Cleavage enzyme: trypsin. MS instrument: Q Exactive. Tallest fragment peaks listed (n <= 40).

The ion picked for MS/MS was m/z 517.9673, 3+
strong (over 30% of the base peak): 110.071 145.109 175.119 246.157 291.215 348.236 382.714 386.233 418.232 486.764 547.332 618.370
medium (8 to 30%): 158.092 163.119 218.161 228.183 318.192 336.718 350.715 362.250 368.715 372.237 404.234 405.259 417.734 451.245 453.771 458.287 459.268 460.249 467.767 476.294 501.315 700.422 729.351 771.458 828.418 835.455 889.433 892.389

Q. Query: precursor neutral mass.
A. In daltons, 1550.880, from (m/z − 1.00728) × 3.

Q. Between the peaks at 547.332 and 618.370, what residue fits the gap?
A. The distance between the peaks is 71.038, which fits the residue mass of alanine (A), 71.037.

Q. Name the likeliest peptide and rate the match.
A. [+144.1021]-K[+144.1021]AM[+15.9949]EAVAAQGK[+144.1021]
Confidence: 99%

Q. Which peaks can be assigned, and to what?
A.
m/z 291.215: y1
m/z 348.236: y2
m/z 476.294: y3
m/z 547.332: y4
m/z 618.370: y5
m/z 318.192: b3++
m/z 382.714: b4++
m/z 835.455: b5
m/z 418.232: b5++
m/z 467.767: b6++
m/z 458.287: y3-H2O
m/z 700.422: b4-CH4SO
m/z 771.458: b5-CH4SO
m/z 145.109: intact tag

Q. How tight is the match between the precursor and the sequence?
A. With a calculated m/z of 517.9678, the error comes to -1.0 ppm.

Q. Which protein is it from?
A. Phosphoglycerate mutase 2 (Pgam2, O70250), residues 241 to 251 (not unique: other genes encoding it, 1).

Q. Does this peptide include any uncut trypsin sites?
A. Missed after K1; count 1.